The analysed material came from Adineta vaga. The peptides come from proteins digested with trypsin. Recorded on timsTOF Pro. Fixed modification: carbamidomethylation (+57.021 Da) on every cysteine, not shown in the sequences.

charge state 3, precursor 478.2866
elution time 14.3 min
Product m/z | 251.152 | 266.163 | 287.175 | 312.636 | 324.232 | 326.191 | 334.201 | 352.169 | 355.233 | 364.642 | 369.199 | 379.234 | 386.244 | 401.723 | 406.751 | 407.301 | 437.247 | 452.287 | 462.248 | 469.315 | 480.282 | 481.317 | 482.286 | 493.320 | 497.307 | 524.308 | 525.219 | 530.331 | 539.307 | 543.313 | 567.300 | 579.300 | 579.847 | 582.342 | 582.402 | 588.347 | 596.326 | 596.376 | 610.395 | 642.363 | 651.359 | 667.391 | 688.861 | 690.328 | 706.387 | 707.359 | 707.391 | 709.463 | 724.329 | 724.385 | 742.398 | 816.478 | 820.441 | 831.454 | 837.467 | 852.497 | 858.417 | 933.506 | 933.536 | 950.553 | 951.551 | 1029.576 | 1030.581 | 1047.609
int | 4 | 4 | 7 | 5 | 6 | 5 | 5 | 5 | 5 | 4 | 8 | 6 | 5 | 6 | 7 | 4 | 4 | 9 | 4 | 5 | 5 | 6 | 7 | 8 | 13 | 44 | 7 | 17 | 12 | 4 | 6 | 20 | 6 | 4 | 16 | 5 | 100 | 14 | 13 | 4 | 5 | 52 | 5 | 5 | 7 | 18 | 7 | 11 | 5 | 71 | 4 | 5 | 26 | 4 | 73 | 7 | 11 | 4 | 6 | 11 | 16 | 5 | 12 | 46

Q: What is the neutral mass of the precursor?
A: The calculation (m/z − 1.00728) × 3 returns 1431.838 Da.

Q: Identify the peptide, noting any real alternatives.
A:
1. VTGKPILQGGIHGR [0.99]

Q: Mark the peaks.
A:
| m/z | ion |
|---|---|
| 251.152 | int IH |
| 352.169 | y3-NH3 |
| 355.233 | b7(2+) |
| 369.199 | y3 |
| 386.244 | b4 |
| 452.287 | int PILQ |
| 482.286 | y4 |
| 524.308 | y10(2+) |
| 539.307 | y5 |
| 579.300 | y6-NH3 |
| 579.847 | y11-NH3(2+) |
| 588.347 | y11(2+) |
| 596.326 | y6 |
| 596.376 | b6 |
| 667.391 | y13(2+) |
| 707.359 | y7-NH3 |
| 709.463 | b7 |
| 724.385 | y7 |
| 820.441 | y8-NH3 |
| 837.467 | y8 |
| 933.536 | b10-H2O |
| 950.553 | y9 |
| 951.551 | b10 |
| 1030.581 | y10-NH3 |
| 1047.609 | y10 |

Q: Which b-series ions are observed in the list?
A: b4, b6, b7 and b10.

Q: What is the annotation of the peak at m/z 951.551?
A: m/z 951.551 is assigned as b10, that is, the first 10 residues (VTGKPILQGG), charge 1+.

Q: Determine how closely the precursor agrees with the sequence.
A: The deviation from the calculated m/z of 478.2843 is +4.8 ppm.